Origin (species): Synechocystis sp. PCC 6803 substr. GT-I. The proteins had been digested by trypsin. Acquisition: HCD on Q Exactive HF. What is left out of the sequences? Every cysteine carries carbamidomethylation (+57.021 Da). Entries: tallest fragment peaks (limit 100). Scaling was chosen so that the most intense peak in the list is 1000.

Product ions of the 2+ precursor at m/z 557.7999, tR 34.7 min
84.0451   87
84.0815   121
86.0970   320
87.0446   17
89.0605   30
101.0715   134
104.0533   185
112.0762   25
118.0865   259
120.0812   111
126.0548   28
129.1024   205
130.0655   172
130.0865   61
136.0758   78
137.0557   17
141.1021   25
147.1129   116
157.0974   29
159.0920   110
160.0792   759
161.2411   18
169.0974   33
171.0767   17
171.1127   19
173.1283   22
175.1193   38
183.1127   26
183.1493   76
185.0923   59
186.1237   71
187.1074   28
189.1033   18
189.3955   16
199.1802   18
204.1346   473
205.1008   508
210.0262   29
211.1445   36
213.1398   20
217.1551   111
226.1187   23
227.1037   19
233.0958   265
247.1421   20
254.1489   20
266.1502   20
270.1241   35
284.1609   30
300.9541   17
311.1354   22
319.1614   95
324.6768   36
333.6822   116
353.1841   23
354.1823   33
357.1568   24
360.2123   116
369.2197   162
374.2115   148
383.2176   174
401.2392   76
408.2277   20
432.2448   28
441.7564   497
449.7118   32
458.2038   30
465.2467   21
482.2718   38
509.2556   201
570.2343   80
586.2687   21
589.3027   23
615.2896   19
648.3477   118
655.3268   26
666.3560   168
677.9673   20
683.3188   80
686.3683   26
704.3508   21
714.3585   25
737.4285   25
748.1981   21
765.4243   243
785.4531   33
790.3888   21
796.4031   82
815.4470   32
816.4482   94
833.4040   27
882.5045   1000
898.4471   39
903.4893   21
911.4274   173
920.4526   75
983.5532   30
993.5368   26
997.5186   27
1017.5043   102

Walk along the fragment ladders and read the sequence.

Precursor record: m/z 557.7999 | charge 2+ | neutral mass 1113.585 Da.

y ions read from the C-terminal end; the starting point is water plus a proton (19.018):
y1 118.0865: +99.0687 = V
y2 217.1551: +99.0686 = V
y4 401.2392: +184.0841 = a gap, perhaps P + S
y(n) 785.4531: +384.2139 = residues not identified by this step
y(n) 882.5045: +97.0514 = P
y(n) 983.5532: +101.0487 = T
Subtracting the last y ion from MH+: 131.04 = M

b series, read from the N-terminus, beginning at a proton (1.007):
b2 233.0958: +232.0885 = a gap, perhaps M + T
b(n) 615.2896: +382.1938 = residues not identified by this step
b(n) 714.3585: +99.0689 = V
b(n) 898.4471: +184.0886 = a gap, perhaps P + S
b(n) 997.5186: +99.0715 = V
Subtract the last b ion from the whole peptide (MH+, less water): 99.06 = V

Across the two ladders, b 615.2896 to the complement of y 785.4531: 285.14 = a gap, perhaps E + R, or V + W

So far the sequence reads MTP[gap 285.14]V[gap 184.0886]VV, with masses in place of the unread parts.

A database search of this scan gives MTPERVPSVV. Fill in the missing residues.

ER weighs 285.144, for the gap of 285.14.
PS weighs 184.085, for the gap of 184.0886.
Total: 1113.585 Da calculated, 1113.585 Da from the precursor.

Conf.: 99%
Labelled peaks: [(118.0865, "y1"), (217.1551, "y2"), (401.2392, "y4"), (785.4531, "y7"), (882.5045, "y8"), (441.7564, "y8²⁺"), (983.5532, "y9"), (233.0958, "b2"), (615.2896, "b5"), (714.3585, "b6"), (898.4471, "b8"), (997.5186, "b9"), (205.1008, "a2"), (686.3683, "a6"), (266.1502, "internal VPS-H2O"), (284.1609, "internal VPS"), (482.2718, "internal PERV"), (666.3560, "internal PERVPS"), (84.0451, "immonium E-H2O"), (104.0533, "immonium M")]